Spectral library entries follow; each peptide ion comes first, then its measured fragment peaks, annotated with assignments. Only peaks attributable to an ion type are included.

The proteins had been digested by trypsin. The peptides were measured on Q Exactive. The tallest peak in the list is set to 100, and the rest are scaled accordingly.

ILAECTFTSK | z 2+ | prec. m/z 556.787
84.081 ... 6 <K-NH3 immonium>
86.097 ... 100 <L/I immonium>
102.056 ... 2 <E immonium>
120.081 ... 4 <F immonium>
129.102 ... 4 <y1-H2O>
130.086 ... 2 <y1-NH3>
147.113 ... 3 <y1>
157.134 ... 3 <internal LA-CO>
173.092 ... 1 <internal AE-CO>
185.129 ... 1 <internal LA>
199.180 ... 31 <a2>
201.087 ... 2 <internal AE>
227.175 ... 11 <b2>
234.145 ... 3 <y2>
335.192 ... 4 <y3>
686.318 ... 4 <y6>
815.361 ... 4 <y7>
886.397 ... 12 <y8>
999.481 ... 2 <y9>
Confidence: almost certain, 99%

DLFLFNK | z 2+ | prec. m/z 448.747
84.081 ... 3 <K-NH3 immonium>
86.097 ... 27 <L/I immonium>
88.040 ... 3 <a1>
120.081 ... 43 <F immonium>
129.102 ... 17 <y1-H2O>
130.086 ... 3 <y1-NH3>
147.113 ... 7 <y1>
201.123 ... 100 <a2>
229.118 ... 16 <b2>
234.124 ... 1 <internal FN-CO>
243.145 ... 3 <y2-H2O>
244.129 ... 5 <y2-NH3>
261.156 ... 13 <y2>
262.119 ... 4 <internal FN>
376.187 ... 2 <b3>
391.198 ... 2 <y3-NH3>
408.224 ... 17 <y3>
521.309 ... 11 <y4>
668.377 ... 12 <y5>
Confidence: almost certain, 99%

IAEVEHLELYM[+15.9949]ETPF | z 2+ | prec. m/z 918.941
136.076 ... 11 <Y immonium>
157.134 ... 5 <a2>
166.086 ... 2 <y1>
171.113 ... 1 <internal TP-CO>
185.129 ... 5 <b2>
199.108 ... 4 <internal TP>
243.134 ... 1 <internal LE>
259.075 ... 2 <internal M[+15.9949]E-H2O>
263.139 ... 100 <y2>
277.085 ... 7 <internal M[+15.9949]E>
311.106 ... 2 <internal YM[+15.9949]>
314.171 ... 2 <b3>
364.187 ... 5 <y3>
378.133 ... 5 <internal M[+15.9949]ET>
380.193 ... 1 <internal EHL>
493.277 ... 1 <internal HLEL>
651.345 ... 4 <a6>
679.342 ... 9 <b6>
792.426 ... 8 <b7>
836.408 ... 1 <b14^2+>
921.469 ... 15 <b8>
1006.553 ... 1 <a9>
1034.554 ... 13 <b9>
1197.618 ... 8 <b10>
1280.658 ... 1 <b11-CH4SO>
1344.649 ... 2 <b11>
1473.691 ... 2 <b12>
1556.731 ... 4 <b13-H2O>
1574.741 ... 1 <b13>
Confidence: almost certain, 99%